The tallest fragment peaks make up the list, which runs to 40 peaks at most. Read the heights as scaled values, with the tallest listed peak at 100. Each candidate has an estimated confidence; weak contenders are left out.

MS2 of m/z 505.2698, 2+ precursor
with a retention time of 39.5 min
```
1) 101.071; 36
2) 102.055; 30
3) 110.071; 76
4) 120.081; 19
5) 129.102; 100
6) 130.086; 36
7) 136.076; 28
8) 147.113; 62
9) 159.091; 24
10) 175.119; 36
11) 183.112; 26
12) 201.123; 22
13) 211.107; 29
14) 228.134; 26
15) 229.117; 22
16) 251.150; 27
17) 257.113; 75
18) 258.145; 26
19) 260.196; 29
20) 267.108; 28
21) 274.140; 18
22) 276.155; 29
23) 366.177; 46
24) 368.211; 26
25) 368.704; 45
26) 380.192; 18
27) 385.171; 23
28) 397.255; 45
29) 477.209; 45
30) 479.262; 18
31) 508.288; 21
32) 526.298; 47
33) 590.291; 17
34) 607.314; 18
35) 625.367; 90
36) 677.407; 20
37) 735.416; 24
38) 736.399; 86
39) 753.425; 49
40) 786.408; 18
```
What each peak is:
  129.102 y(1)-H2O
  625.367 y(5)
  736.399 y(6)-NH3
  110.071 immonium H
  257.113 b(2)
  147.113 y(1)
  753.425 y(6)
  526.298 y(4)
  366.177 int(VEH)
  397.255 y(3)
  368.704 y(6)-NH3(2+)
  101.071 immonium Q
  130.086 y(1)-NH3
  102.055 immonium E
  260.196 y(2)
  267.108 int(EH)
  251.150 int(HI)
  368.211 y(6)-H2O(2+)
  228.134 int(VQ)
  735.416 y(6)-H2O
  385.171 b(3)
  229.117 a(2)
  508.288 y(4)-H2O
  380.192 int(EHI)
  479.262 int(VEHI)
Rank 1: (+27.99)-EVQVEHIK
Assignment confidence: fairly high
Competing matches: none found
Calculated mass: 1008.5240 Da | Mass error: +1.0 ppm | Explained intensity: 74% | Bond coverage: 6 of 7 | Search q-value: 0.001 | Source protein: Carboxymethylenebutenolidase homolog (CMBL, Q96DG6) | Residues: 24-31 | Precursor neutral mass: 1008.525 Da | Residues whose order the peaks leave open: E1-V2

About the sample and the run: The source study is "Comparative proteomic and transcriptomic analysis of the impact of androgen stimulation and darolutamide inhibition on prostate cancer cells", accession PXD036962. Source organism: Homo sapiens. Recorded for this sample: strain: VCaP; material: prostate cancer cell line. The protein sample was treated with trypsin for digestion. Acquisition: HCD on Q Exactive Plus.